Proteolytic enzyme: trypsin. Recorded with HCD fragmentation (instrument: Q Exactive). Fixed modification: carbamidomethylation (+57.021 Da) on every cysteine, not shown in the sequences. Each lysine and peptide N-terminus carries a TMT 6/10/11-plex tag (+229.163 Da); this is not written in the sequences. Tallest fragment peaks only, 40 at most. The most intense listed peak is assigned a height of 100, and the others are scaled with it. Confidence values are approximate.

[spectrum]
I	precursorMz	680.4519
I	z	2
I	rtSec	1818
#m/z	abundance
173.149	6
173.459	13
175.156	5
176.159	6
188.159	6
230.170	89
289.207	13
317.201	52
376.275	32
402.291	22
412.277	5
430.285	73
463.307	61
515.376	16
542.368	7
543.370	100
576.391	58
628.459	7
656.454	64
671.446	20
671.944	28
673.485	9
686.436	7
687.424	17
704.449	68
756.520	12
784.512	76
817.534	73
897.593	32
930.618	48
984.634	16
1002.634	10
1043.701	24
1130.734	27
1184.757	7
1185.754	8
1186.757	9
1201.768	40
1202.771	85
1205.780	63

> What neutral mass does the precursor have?
(m/z − 1.00728) × 2 = 1358.889 Da.

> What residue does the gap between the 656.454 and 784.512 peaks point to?
The peaks are 128.058 apart, matching glutamine (Q) with residue mass 128.059.

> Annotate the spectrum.
| m/z | ion |
|---|---|
| 376.28 | y1 +K |
| 463.31 | y2 +S |
| 576.39 | y3 +L |
| 704.45 | y4 +Q |
| 817.53 | y5 +L |
| 930.62 | y6 +L |
| 1043.70 | y7 +L |
| 317.20 | b1 +S |
| 430.29 | b2 +L |
| 543.37 | b3 +L |
| 656.45 | b4 +L |
| 784.51 | b5 +Q |
| 897.59 | b6 +L |
| 984.63 | b7 +S |
| 686.44 | y4-H2O |
| 687.42 | y4-NH3 |
| 412.28 | b2-H2O |
| 289.21 | a1 |
| 402.29 | a2 |
| 515.38 | a3 |
| 628.46 | a4 |
| 756.52 | a5 |
| 671.45 | parent-H2O++ |
| 671.94 | parent-NH3++ |
| 230.17 | whole tag |

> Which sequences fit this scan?
SLLLQLSK
Estimated confidence: 0.99